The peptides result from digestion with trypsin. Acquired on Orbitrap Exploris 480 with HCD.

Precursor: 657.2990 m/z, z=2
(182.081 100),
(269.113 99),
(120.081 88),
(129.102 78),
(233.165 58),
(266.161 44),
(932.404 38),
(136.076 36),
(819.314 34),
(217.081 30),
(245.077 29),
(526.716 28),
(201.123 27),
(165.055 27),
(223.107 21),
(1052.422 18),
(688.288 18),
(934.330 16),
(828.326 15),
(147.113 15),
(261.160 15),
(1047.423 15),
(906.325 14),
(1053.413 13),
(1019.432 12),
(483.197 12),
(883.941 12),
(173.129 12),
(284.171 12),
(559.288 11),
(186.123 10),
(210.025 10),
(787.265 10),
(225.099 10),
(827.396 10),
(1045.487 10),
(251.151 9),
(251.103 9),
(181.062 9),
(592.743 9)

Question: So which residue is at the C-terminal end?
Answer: Residue: tyrosine (Y).

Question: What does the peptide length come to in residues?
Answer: The peptide has 11 residues.

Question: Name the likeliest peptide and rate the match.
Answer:
1. DEEGKEMILSY (0.99)

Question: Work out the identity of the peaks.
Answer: 136.076 is Imm-Y | 182.081 is y1 | 217.081 is a2 | 245.077 is b2 | 251.103 is y2-H2O | 269.113 is y2 | 819.314 is b7 | 932.404 is b8 | 1045.487 is b9

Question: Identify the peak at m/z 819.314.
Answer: Identity of m/z 819.314: b7 - the first 7 residues (DEEGKEM), charge 1+.

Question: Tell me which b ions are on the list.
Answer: b2, b7, b8 and b9.